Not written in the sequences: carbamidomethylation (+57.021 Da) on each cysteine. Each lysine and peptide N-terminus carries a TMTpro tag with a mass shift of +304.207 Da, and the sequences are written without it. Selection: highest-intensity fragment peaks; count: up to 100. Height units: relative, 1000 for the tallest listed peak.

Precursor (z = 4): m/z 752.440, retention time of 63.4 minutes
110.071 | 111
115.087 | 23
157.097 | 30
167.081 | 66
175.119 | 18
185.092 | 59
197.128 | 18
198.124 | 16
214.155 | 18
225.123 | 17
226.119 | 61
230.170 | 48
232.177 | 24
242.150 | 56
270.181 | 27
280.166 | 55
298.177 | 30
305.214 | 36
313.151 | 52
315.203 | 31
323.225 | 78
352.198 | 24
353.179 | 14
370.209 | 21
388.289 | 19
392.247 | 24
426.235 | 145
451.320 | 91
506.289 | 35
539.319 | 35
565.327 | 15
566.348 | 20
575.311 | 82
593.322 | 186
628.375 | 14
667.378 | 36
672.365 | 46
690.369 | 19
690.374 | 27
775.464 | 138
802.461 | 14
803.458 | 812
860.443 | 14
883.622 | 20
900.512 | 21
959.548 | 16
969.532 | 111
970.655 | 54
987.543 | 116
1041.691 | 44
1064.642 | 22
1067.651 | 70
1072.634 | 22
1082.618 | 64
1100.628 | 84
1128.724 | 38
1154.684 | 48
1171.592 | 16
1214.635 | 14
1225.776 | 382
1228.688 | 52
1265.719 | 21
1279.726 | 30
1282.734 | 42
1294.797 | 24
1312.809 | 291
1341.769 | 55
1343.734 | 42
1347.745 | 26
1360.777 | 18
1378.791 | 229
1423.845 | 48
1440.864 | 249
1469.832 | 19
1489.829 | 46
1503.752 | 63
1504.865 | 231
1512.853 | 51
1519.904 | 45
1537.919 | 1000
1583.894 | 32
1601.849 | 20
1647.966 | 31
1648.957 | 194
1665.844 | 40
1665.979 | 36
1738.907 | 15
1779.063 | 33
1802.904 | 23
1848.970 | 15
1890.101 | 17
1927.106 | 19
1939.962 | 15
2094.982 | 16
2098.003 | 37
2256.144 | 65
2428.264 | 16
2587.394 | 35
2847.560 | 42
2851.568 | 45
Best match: SNSPLPSIQLQPQSPSASKK, 99%
Chemical formula: C114[13C]21H227N29[15N]6O40; Explained intensity: 73%; Bond coverage: 19 of 19; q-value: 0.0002; Measured neutral mass: 3005.731 Da
Peaks accounted for: [(451.320, "y1+"), (883.622, "y2+"), (970.655, "y3+"), (1041.691, "y4+"), (1128.724, "y5+"), (1225.776, "y6+"), (1312.809, "y7+"), (1440.864, "y8+"), (1537.919, "y9+"), (1665.979, "y10+"), (1779.063, "y11+"), (392.247, "b1+"), (506.289, "b2+"), (593.322, "b3+"), (690.374, "b4+"), (803.458, "b5+"), (900.512, "b6+"), (987.543, "b7+"), (1100.628, "b8+"), (1228.688, "b9+"), (1341.769, "b10+"), (1469.832, "b11+"), (1294.797, "y7-H2O+"), (1423.845, "y8-NH3+"), (1519.904, "y9-H2O+"), (1647.966, "y10-H2O+"), (1648.957, "y10-NH3+"), (1890.101, "y12-NH3+"), (575.311, "b3-H2O+"), (672.365, "b4-H2O+"), (969.532, "b7-H2O+"), (1082.618, "b8-H2O+"), (565.327, "a3+"), (775.464, "a5+"), (959.548, "a7+"), (1072.634, "a8+"), (157.097, "int(SP-CO)"), (167.081, "int(SP-H2O)"), (185.092, "int(SP)"), (198.124, "int(QP-CO)"), (214.155, "int(IQ-CO)"), (226.119, "int(QP)"), (242.150, "int(IQ)"), (280.166, "int(SPL-H2O)"), (298.177, "int(SPL)"), (313.151, "int(PQS)"), (370.209, "int(QLQ)"), (426.235, "int(PSIQ)"), (539.319, "int(PSIQL)"), (667.378, "int(PSIQLQ)"), (305.214, "whole tag")]

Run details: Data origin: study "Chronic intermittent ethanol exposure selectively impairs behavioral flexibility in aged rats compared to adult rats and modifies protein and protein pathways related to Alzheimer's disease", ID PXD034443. The sample comes from Rattus norvegicus. Conditions of this sample: material: hippocampus; time: aged (70 weeks old at start); tmt mix: ethanol gavage and water gavage rats; fraction: 16. The peptides come from proteins digested with trypsin. Measurements were performed with Q Exactive HF as the instrument.